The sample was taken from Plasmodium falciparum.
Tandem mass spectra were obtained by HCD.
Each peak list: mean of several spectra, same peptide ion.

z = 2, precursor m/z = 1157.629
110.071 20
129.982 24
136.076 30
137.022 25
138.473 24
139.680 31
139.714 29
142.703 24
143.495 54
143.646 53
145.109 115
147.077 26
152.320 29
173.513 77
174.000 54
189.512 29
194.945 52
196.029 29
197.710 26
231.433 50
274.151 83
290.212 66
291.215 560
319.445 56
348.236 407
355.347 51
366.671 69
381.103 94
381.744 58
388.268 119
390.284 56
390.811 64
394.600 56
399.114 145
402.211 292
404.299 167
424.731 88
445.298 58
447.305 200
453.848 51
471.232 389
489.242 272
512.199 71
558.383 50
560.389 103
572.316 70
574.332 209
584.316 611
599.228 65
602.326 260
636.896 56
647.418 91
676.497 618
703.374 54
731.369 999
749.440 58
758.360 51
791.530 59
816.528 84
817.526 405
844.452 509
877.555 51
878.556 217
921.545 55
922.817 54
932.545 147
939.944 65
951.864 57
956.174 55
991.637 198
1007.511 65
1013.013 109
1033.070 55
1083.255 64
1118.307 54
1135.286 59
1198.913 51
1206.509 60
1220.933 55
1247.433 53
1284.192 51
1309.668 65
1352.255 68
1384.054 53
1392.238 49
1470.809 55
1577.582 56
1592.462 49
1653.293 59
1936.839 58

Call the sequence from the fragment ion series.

The precursor ion (m/z 1157.629, charge 2+) has a neutral mass of 2313.243 Da.

Start at 19.018 (water plus a proton) and follow the y series from the C-terminus:
y1 291.215: +272.197 = K(+144.10)
y2 404.299: +113.084 = L/I
y3 676.497: +272.198 = K(+144.10)
y4 791.530: +115.033 = D
y5 878.556: +87.026 = S
y6 991.637: +113.081 = L/I
y ion 1470.809: +479.172 = a gap, not read here
Delta (MH+ - last y): 843.44 = a gap, not read here

We read the b series from the N-terminus, starting from a proton (1.007):
b1 274.151: +273.144 = E with the terminal +144.10
b2 402.211: +128.060 = Q
b3 489.242: +87.031 = S
b4 602.326: +113.084 = L/I
b5 731.369: +129.043 = E
b6 844.452: +113.083 = L/I
b7 1007.511: +163.059 = Y

The complement of y 991.637 lies 316.11 from b 1007.511: a gap, not read here

Reading, N- to C-terminus: [iTRAQ4plex]-EQSLELY<316.11>LSDK[iTRAQ4plex]LK[iTRAQ4plex] (unresolved stretches are given as masses). Mass does not tell L from I, so L stands for either.

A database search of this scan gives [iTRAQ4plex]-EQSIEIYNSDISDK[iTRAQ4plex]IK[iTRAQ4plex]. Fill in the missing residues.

NSD accounts for the 316.11 gap (calc. 316.102).
Whole peptide: calculated 2313.243 Da, measured 2313.243.

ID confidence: firm
Fragment assignments: immonium Y (136.076); whole tag (145.109); b1+ (274.151); y1+ (291.215); b2+ (402.211); y2+ (404.299); b3-H2O+ (471.232); b3+ (489.242); a4+ (574.332); b4-H2O+ (584.316); b4+ (602.326); y3+ (676.497); a5+ (703.374); b5+ (731.369); y4+ (791.530); b6+ (844.452); y5+ (878.556); y6+ (991.637); b7+ (1007.511); y10+ (1470.809)